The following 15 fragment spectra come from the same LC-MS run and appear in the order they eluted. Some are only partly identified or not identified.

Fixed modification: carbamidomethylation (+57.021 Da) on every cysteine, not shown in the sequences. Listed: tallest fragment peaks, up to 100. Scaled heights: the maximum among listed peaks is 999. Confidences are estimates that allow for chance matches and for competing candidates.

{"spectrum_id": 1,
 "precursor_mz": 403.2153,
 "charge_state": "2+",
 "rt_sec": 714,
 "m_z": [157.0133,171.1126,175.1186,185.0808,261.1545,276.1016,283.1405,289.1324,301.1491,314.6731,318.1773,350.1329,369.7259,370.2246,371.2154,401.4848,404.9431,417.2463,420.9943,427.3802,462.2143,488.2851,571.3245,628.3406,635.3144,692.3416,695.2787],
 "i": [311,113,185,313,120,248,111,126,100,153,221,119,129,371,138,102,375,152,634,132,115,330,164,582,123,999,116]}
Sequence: IGM(+15.99)AVGNK, almost certain
PTMs: oxidation on M3
Fragment matches: 692.3416 y7; 628.3406 y7-CH4SO; 488.2851 y5; 276.1016 int(GM(+15.99)A); 318.1773 y3; 571.3245 y6-CH4SO; 417.2463 y4; 371.2154 p-CH4SO++; 635.3144 y6; 261.1545 y2; 171.1126 b2; 301.1491 y3-NH3

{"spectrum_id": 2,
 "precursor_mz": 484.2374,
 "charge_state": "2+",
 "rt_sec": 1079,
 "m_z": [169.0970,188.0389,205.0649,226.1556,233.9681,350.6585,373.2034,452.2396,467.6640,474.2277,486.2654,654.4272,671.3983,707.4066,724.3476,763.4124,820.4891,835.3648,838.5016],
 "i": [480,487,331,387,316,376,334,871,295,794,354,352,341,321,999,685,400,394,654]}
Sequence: GM(+15.99)TFRPDK, about even
Fragment matches: 452.2396 p-CH4SO++; 763.4124 y6; 373.2034 y6-H2O++; 205.0649 b2

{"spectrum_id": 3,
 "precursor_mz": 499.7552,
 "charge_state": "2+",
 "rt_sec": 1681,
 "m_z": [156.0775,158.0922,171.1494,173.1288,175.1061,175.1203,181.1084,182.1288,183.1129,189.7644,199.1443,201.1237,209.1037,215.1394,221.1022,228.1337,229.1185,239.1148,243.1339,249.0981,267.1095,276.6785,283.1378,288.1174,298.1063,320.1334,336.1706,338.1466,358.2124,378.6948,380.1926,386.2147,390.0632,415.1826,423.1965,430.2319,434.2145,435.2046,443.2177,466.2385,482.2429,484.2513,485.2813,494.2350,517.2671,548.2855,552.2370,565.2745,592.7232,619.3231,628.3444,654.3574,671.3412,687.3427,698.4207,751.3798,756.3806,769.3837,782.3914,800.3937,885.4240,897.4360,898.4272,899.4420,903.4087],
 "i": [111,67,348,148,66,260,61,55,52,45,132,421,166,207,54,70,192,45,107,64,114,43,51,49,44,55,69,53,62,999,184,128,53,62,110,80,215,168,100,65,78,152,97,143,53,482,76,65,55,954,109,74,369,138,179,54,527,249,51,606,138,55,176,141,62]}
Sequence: IEHALMER, highly likely
PTMs: none
Fragment matches: 378.6948 y6++; 619.3231 y5; 756.3806 y6; 548.2855 y4; 175.1203 y1; 434.2145 y7-H2O++; 215.1394 a2; 380.1926 b3; 435.2046 y3; 209.1037 int(HA); 885.4240 y7; 267.1095 int(EH); 243.1339 b2; 443.2177 y7++; 158.0922 y1-NH3; 249.0981 int(EH-H2O); 181.1084 int(HA-CO); 320.1334 int(EHA-H2O); 338.1466 int(EHA); 239.1148 int(EH-CO)

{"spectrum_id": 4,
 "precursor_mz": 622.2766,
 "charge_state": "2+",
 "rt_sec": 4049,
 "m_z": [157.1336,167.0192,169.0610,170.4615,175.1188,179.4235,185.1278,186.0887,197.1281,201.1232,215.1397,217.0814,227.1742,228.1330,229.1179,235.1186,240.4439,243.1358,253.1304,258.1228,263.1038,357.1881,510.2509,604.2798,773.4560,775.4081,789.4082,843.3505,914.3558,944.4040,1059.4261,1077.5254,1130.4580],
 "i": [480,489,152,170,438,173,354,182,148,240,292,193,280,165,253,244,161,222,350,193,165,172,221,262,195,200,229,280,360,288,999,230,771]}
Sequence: LAEDVYM(+15.99)CAR, highly likely
PTMs: oxidation on M7
Fragment matches: 1059.4261 y8; 1130.4580 y9; 157.1336 a2; 175.1188 y1; 185.1278 b2; 510.2509 b5-H2O

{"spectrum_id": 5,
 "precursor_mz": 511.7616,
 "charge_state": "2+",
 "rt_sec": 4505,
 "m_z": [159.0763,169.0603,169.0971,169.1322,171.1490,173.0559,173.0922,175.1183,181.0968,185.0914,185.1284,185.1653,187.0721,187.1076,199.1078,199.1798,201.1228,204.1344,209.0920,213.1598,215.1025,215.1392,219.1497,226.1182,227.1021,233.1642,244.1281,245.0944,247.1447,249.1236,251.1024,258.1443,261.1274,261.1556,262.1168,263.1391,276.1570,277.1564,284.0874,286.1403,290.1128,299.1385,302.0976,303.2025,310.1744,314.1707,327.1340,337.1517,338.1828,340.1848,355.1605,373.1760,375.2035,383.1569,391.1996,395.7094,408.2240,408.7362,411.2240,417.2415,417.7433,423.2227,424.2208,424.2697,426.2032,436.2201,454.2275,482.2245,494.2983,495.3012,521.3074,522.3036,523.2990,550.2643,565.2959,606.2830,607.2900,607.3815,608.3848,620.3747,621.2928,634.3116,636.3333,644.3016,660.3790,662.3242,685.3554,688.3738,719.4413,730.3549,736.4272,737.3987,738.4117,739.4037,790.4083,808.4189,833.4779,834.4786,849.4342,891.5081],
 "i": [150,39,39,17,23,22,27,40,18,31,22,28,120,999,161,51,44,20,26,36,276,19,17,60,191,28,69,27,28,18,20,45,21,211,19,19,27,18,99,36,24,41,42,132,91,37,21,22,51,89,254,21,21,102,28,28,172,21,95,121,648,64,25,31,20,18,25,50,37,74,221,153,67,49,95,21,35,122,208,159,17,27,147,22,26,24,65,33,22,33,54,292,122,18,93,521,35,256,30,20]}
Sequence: DVATAFDGVK, highly likely
PTMs: none
Fragment matches: 187.1076 a2; 808.4189 y8; 215.1025 b2; 636.3333 y6; 303.2025 y3; 565.2959 y5; 790.4083 y8-H2O; 244.1281 int(ATA); 226.1182 int(ATA-H2O); 258.1443 a3; 286.1403 b3; 391.1996 int(ATAF); 395.7094 y8-H2O++
Likely co-fragmented peptide: ADPELALYK (2+, m/z 510.27): 187.0721 b2; 310.1744 y2; 494.2983 y4; 607.3815 y5; 736.4272 y6; 833.4779 y7

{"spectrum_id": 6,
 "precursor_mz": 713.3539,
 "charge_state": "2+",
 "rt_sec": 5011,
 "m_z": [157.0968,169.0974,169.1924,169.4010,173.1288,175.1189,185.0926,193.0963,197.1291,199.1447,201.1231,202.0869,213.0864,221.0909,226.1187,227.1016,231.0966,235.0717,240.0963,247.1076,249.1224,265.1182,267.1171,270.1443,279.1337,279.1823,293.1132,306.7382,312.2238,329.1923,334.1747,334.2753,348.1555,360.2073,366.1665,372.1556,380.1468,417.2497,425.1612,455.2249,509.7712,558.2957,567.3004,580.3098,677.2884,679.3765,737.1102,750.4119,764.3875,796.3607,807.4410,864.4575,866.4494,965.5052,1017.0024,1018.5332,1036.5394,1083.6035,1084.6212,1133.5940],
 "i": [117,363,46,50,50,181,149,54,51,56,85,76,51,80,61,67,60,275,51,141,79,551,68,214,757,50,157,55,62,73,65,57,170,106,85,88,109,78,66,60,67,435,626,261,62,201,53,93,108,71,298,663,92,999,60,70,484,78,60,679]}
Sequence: EYPATGGAVYLER, almost certain
PTMs: none
Fragment matches: 965.5052 y9; 1133.5940 y11; 864.4575 y8; 567.3004 y11++; 265.1182 a2; 1036.5394 y10; 558.2957 y11-H2O++; 169.0974 int(PA); 807.4410 y7; 580.3098 y4; 270.1443 int(PAT); 679.3765 y5; 175.1189 y1; 293.1132 b2; 750.4119 y6; 372.1556 b3-H2O; 417.2497 y3; 1018.5332 y10-H2O; 509.7712 y10-H2O++; 334.1747 int(AVY); 455.2249 int(PATGGA)

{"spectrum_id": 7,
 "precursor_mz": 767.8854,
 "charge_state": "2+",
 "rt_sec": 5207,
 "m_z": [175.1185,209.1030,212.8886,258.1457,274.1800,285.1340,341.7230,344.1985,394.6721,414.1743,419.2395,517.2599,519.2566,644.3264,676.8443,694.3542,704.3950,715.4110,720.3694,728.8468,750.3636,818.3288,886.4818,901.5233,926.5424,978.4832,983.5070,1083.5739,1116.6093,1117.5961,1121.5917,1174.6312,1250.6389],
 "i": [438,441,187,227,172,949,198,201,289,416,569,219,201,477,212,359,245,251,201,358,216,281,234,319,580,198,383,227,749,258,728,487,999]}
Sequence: FHEGYSVVVGVGER, highly likely
PTMs: none
Fragment matches: 1250.6389 y12; 285.1340 b2; 1121.5917 y11; 175.1185 y1; 414.1743 b3; 694.3542 y13++; 901.5233 y9; 715.4110 y7

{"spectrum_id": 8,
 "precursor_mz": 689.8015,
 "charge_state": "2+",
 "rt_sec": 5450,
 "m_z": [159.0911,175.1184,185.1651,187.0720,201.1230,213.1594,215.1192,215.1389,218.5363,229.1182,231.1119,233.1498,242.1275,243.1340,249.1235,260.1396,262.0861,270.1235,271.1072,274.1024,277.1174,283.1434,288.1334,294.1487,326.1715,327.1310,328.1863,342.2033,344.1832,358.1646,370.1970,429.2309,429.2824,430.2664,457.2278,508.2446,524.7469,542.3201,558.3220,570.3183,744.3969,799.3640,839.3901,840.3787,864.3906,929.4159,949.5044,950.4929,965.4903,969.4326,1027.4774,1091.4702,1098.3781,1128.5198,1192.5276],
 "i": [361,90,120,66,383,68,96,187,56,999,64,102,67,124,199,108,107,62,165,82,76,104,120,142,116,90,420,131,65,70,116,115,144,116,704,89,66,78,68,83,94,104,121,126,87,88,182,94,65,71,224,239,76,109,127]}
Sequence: WTYENIDYM(+15.99)K, highly likely
PTMs: oxidation on M9
Fragment matches: 159.0911 W immonium; 1091.4702 y8; 1027.4774 y8-CH4SO; 294.1487 y2; 1192.5276 y9; 288.1334 b2; 1128.5198 y9-CH4SO; 260.1396 a2; 799.3640 y6; 277.1174 y2-NH3; 270.1235 b2-H2O

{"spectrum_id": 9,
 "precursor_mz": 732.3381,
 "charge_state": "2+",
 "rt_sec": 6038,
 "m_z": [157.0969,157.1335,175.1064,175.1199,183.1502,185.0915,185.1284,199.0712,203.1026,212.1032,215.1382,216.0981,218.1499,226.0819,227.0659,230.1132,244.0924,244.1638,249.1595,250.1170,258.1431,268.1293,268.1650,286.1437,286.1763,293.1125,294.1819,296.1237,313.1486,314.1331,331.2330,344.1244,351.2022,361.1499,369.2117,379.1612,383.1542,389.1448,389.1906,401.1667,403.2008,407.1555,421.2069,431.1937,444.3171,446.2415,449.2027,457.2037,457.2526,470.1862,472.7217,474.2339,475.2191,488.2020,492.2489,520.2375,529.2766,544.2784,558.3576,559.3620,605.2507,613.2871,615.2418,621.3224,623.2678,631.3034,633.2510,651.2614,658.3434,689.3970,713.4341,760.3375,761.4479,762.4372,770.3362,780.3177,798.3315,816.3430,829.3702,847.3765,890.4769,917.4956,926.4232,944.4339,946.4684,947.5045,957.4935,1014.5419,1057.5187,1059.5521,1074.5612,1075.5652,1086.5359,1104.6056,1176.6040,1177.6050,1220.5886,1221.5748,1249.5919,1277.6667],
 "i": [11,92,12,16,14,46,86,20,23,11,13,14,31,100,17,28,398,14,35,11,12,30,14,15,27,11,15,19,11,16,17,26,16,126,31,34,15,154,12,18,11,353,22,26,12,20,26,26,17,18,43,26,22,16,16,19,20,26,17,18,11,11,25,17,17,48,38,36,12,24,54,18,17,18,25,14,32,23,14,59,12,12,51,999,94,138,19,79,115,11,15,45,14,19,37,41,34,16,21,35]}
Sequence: ENYIPSESSYFK, almost certain
PTMs: none
Fragment matches: 944.4339 y8; 244.0924 b2; 407.1555 b3; 389.1448 b3-H2O; 1057.5187 y9; 226.0819 b2-H2O; 847.3765 y7; 926.4232 y8-H2O; 631.3034 y5; 185.0915 int(PS); 472.7217 y8++; 651.2614 int(PSESSY); 1220.5886 y10; 379.1612 a3; 544.2784 y4; 816.3430 b7-NH3; 520.2375 b4; 296.1237 int(PSE-H2O); 760.3375 y6; 401.1667 int(PSES); 457.2526 y3; 227.0659 b2-NH3; 314.1331 int(PSE); 294.1819 y2; 216.0981 a2; 829.3702 y7-H2O; 157.0969 int(PS-CO); 613.2871 y5-H2O

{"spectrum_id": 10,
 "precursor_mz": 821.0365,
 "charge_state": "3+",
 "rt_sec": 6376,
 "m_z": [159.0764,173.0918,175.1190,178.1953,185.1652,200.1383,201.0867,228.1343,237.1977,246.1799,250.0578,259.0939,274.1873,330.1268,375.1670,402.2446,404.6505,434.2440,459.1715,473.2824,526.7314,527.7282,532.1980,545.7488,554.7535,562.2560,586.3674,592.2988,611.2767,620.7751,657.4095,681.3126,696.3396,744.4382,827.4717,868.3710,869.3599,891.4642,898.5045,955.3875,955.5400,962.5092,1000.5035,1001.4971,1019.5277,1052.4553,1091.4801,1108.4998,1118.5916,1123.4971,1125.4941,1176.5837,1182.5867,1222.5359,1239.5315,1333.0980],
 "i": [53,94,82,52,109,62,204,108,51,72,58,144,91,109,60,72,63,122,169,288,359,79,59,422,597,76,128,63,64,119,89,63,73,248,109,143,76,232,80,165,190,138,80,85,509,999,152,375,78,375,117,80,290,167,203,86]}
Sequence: QVVSHAENGADMVAPSGMMDGMVK, highly likely
PTMs: none
Fragment matches: 1052.4553 y10; 554.7535 b11++; 545.7488 b11-H2O++; 1108.4998 b11; 1123.4971 y11; 526.7314 y10++; 1239.5315 b12; 955.3875 y9; 1091.4801 b11-NH3; 868.3710 y8; 434.2440 y4; 228.1343 b2; 562.2560 y11++; 246.1799 y2; 611.2767 b12-H2O++; 200.1383 a2
Likely co-fragmented peptide: AEEEYGAM(+15.99)SAIAGAVR (2+, m/z 820.88): 175.1190 y1; 201.0867 b2; 274.1873 y2; 330.1268 b3; 402.2446 y4; 459.1715 b4; 473.2824 y5; 586.3674 y6; 744.4382 y8; 891.4642 y9; 962.5092 y10; 1019.5277 y11; 1182.5867 y12

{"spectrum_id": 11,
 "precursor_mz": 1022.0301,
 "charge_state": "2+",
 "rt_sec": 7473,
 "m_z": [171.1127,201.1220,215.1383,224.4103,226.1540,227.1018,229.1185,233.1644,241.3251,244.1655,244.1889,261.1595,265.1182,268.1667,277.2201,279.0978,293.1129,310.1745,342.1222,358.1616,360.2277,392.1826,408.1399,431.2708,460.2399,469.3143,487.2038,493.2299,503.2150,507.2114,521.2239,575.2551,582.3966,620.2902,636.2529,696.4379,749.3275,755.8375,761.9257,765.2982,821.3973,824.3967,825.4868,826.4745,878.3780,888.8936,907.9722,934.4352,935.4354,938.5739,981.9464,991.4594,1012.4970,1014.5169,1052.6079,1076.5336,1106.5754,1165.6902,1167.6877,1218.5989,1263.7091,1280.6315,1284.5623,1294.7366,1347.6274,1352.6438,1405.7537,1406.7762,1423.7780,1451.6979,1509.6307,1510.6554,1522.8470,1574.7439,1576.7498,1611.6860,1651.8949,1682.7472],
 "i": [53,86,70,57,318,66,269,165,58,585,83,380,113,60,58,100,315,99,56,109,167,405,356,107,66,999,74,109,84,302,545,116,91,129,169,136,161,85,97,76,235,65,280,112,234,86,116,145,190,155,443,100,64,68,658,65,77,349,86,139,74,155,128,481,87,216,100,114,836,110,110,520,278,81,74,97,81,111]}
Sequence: IDYEVEEINLENIPKPK, highly likely
PTMs: none
Fragment matches: 469.3143 y4; 1423.7780 y12; 1052.6079 y9; 244.1655 y2; 521.2239 b4; 1294.7366 y11; 392.1826 b3; 408.1399 int(DYE); 1165.6902 y10; 226.1540 y2-H2O; 293.1129 int(YE); 507.2114 int(DYEV); 825.4868 y7; 1522.8470 y13; 229.1185 b2; 878.3780 b7; 749.3275 b6; 938.5739 y8; 1218.5989 b10; 696.4379 y6; 620.2902 b5; 907.9722 y15++; 265.1182 int(YE-CO); 493.2299 a4; 358.1616 int(EVE); 279.0978 int(DY); 991.4594 b8; 1405.7537 y12-H2O; 761.9257 y13++; 582.3966 y5; 1347.6274 b11; 201.1220 a2; 503.2150 b4-H2O; 1574.7439 b13; 1651.8949 y14; 487.2038 int(EVEE)

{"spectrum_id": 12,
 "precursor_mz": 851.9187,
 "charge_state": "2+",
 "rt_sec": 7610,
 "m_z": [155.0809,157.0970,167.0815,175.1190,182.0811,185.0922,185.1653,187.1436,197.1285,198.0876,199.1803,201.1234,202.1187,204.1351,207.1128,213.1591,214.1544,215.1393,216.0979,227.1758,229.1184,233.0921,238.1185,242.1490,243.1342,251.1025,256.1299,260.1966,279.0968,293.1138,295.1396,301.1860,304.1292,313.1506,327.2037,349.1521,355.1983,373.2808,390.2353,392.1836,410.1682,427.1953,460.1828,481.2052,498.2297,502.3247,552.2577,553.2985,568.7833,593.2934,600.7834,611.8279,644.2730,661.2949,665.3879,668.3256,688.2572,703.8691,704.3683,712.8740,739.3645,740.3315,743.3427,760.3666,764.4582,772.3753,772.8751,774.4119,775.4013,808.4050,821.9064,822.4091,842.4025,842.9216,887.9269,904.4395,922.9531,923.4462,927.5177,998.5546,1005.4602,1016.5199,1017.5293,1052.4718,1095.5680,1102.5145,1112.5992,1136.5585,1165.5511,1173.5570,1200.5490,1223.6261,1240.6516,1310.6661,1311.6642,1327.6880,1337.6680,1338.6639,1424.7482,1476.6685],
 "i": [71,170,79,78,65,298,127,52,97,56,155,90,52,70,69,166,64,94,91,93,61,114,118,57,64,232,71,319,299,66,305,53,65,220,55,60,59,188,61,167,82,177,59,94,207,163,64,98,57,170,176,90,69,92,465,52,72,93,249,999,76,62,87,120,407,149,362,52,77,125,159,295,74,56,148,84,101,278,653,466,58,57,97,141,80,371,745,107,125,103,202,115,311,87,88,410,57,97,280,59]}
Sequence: YDPSQNAYVYEIIK, almost certain
PTMs: none
Fragment matches: 712.8740 y12++; 1112.5992 y9; 927.5177 y7; 998.5546 y8; 665.3879 y5; 1327.6880 y11; 764.4582 y6; 260.1966 y2; 1240.6516 y10; 295.1396 int(PSQ-H2O); 279.0968 b2; 185.0922 int(PS); 1424.7482 y12; 704.3683 y12-NH3++; 251.1025 a2; 313.1506 int(PSQ); 498.2297 int(PSQNA); 373.2808 y3; 427.1953 int(PSQN); 157.0970 int(PS-CO); 392.1836 int(VYE); 502.3247 y4; 199.1803 int(II-CO); 1223.6261 y10-NH3; 215.1393 int(EI-CO); 227.1758 int(II); 703.8691 y12-H2O++; 661.2949 int(PSQNAY); 216.0979 int(SQ); 611.8279 y10-H2O++; 1311.6642 y11-NH3 isotope; 1310.6661 y11-NH3; 1095.5680 y9-NH3; 167.0815 int(PS-H2O); 688.2572 b6-NH3; 293.1138 int(YE); 243.1342 int(EI); 349.1521 int(NAY); 842.9216 p-H2O++; 198.0876 int(SQ-H2O)

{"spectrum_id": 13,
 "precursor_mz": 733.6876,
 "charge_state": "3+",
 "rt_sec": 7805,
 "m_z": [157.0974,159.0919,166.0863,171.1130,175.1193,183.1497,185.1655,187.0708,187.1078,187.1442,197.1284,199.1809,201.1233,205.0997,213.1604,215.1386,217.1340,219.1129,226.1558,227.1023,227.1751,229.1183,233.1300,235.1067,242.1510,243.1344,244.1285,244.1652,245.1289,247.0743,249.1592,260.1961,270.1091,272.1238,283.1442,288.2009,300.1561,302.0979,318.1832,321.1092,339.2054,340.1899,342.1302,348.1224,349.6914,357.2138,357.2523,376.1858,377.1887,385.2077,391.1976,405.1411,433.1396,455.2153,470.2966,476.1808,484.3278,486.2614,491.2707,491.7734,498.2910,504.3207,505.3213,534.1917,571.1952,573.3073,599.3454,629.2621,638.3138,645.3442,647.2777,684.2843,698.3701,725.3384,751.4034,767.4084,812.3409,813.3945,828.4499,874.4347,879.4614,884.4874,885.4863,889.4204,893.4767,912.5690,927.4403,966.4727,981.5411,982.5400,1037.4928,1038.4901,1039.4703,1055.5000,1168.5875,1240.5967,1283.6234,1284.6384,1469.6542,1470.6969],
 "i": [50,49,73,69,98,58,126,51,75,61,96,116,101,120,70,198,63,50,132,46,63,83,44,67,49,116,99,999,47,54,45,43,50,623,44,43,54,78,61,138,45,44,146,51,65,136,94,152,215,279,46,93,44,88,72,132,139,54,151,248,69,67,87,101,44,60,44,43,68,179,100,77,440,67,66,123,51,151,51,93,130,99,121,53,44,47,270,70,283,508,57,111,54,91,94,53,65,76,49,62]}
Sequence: GDVIITMDADLQNDPEDIPK, almost certain
PTMs: none
Fragment matches: 244.1652 y2; 272.1238 b3; 698.3701 y6; 385.2077 b4; 927.4403 y8; 813.3945 y7; 342.1302 int(DPE); 357.2138 a4; 226.1558 y2-H2O; 1038.4901 y9-NH3; 244.1285 a3; 357.2523 y3; 1168.5875 y10; 1055.5000 y9; 455.2153 y8-H2O++; 302.0979 int(DAD); 470.2966 a5; 498.2910 b5; 349.6914 y6++; 1283.6234 y11; 1037.4928 y9-H2O; 300.1561 int(ADL); 348.1224 int(TMD); 1469.6542 y13; 433.1396 int(MDAD); 599.3454 b6

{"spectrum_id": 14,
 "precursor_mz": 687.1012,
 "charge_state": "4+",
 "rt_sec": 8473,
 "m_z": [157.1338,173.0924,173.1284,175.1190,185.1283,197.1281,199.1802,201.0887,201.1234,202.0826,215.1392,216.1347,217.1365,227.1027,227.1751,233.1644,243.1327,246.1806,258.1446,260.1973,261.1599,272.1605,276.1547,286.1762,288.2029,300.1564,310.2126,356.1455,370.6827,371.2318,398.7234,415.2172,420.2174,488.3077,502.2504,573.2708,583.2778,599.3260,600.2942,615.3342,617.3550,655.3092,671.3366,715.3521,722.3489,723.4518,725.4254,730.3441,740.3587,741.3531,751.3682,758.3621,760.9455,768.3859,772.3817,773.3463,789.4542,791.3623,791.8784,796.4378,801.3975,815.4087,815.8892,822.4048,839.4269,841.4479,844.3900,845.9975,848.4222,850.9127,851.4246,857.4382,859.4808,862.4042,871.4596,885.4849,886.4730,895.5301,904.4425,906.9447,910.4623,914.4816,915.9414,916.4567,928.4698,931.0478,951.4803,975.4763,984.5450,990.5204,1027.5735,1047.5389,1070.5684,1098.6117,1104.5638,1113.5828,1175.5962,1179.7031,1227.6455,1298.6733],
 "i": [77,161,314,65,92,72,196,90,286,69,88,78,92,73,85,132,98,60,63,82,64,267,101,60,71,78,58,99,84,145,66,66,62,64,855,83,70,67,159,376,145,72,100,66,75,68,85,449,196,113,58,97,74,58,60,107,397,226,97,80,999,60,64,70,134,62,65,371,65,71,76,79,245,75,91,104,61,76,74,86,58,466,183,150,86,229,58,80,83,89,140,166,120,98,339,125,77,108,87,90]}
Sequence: TAIENAASVAGTM(+15.99)LTAEALIADLPEEK, almost certain
PTMs: oxidation on M13
Fragment matches: 801.3975 y7; 502.2504 y4; 914.4816 y8; 615.3342 y5; 740.3587 b8-H2O; 173.0924 b2; 600.2942 b6; 1027.5735 y9; 839.4269 b9-H2O; 741.3531 b8-NH3; 276.1547 y2; 671.3366 b7; 356.1455 int(PEE); 1098.6117 y10; 758.3621 b8; 1298.6733 y12; 1227.6455 y11; 928.4698 b10; 857.4382 b9; 300.1564 int(IAD); 583.2778 b6-NH3; 415.2172 b4; 258.1446 y2-H2O; 286.1762 b3; 910.4623 b10-H2O
Likely co-fragmented peptide: SKPVIMASAAGGMEIEEIVK (3+, m/z 687.37): 216.1347 b2; 246.1806 y2; 488.3077 y4; 859.4808 y7; 885.4849 b9; 990.5204 y8; 1047.5389 y9; 1070.5684 b12; 1104.5638 y10; 1175.5962 y11

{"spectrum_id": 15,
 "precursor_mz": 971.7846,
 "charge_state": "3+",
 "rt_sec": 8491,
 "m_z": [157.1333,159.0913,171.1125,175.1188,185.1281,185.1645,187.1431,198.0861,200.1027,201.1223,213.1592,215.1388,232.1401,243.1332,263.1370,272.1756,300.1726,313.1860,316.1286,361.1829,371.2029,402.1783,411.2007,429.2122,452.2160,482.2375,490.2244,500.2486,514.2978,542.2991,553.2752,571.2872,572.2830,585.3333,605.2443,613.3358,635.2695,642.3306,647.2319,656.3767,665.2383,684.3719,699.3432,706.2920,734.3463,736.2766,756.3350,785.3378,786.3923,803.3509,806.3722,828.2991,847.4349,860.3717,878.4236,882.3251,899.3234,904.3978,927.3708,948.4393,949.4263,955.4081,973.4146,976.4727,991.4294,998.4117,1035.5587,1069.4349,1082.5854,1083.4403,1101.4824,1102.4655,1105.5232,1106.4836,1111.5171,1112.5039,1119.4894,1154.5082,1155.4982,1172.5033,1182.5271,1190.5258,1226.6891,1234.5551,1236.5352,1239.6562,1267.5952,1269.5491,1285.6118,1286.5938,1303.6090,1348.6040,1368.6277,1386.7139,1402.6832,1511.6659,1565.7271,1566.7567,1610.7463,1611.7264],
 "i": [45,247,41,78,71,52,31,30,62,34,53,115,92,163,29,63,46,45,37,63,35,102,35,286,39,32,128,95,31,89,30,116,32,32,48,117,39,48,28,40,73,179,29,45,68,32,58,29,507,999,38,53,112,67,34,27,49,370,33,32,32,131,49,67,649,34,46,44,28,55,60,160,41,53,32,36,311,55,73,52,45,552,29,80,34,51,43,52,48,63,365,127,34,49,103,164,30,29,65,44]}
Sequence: IEWLAAYEEENYVIAQSTPTDEEGR, almost certain
PTMs: none
Fragment matches: 803.3509 y7; 991.4294 y9; 1190.5258 y11; 904.3978 y8; 1303.6090 y12; 1119.4894 y10; 429.2122 b3; 159.0913 W immonium; 684.3719 b6; 1511.6659 b12; 243.1332 b2; 1102.4655 y10-NH3; 490.2244 y4; 1348.6040 b11; 613.3358 b5; 215.1388 a2; 847.4349 b7; 1402.6832 y13; 402.1783 y7++; 500.2486 int(EWLA); 232.1401 y2; 542.2991 b4; 1234.5551 b10; 175.1188 y1; 185.1281 int(LA); 976.4727 b8; 1610.7463 b13; 272.1756 int(WL-CO); 361.1829 y3; 1286.5938 y12-NH3; 200.1027 int(AQ); 1101.4824 y10-H2O; 1106.4836 y19-H2O++; 213.1592 int(VI); 185.1645 int(VI-CO); 1172.5033 y11-H2O; 973.4146 y9-H2O; 1285.6118 y12-H2O; 605.2443 y5; 300.1726 int(WL); 157.1333 int(LA-CO); 706.2920 y6; 313.1860 int(IAQ); 1105.5232 b9; 656.3767 a6; 316.1286 int(EW); 411.2007 b3-H2O; 514.2978 a4; 1565.7271 y14; 263.1370 int(YV); 785.3378 y7-H2O

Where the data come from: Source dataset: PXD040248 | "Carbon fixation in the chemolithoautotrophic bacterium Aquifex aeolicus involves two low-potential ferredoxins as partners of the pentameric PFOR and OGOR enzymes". The sample material stems from Aquifex aeolicus. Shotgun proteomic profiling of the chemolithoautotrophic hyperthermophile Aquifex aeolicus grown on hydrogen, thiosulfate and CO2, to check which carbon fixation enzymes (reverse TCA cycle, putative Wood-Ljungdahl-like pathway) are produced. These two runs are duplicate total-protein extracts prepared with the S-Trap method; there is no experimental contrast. Cells lysed, total soluble and membrane proteins solubilised in 5% SDS, trypsin digested on S-Trap micro columns; nano-LC C18 (EASY-spray) on Q Exactive Plus, top-10 data-dependent acquisition, Proteome Discoverer/Sequest search. Sample conditions: strain: VF5; material: cells; medium: SME mineral medium with thiosulfate under H2/CO2; time: late exponential phase; extract: total protein extract (5% SDS), S-Trap digestion. The protease here was trypsin. Fragmentation | HCD.